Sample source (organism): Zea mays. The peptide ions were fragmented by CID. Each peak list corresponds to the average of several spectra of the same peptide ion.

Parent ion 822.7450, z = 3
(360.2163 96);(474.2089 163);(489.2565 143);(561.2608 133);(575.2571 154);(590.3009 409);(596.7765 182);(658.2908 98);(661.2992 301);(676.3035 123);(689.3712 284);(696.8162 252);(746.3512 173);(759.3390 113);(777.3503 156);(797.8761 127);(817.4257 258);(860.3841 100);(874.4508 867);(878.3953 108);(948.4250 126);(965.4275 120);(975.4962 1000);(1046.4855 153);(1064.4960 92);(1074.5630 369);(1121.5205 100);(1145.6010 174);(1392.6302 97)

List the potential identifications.
SSGIETTTTSVGAEAVTGQVTEVNK 99%

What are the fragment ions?
360.2163 -> y3, 489.2565 -> y4, 590.3009 -> y5, 689.3712 -> y6, 817.4257 -> y7, 874.4508 -> y8, 975.4962 -> y9, 1074.5630 -> y10, 1145.6010 -> y11, 474.2089 -> b5, 575.2571 -> b6, 676.3035 -> b7, 777.3503 -> b8, 878.3953 -> b9, 965.4275 -> b10, 1064.4960 -> b11, 1121.5205 -> b12, 1392.6302 -> b15, 658.2908 -> b7-H2O, 759.3390 -> b8-H2O, 860.3841 -> b9-H2O, 1046.4855 -> b11-H2O

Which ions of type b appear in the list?
b5, b6, b7, b8, b9, b10, b11, b12 and b15.

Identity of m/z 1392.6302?
The signal at m/z 1392.6302 is annotated b15: the first 15 residues (SSGIETTTTSVGAEA), charge 1+.

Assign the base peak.
m/z 975.4962: y9, the last 9 residues (TGQVTEVNK), charge 1+.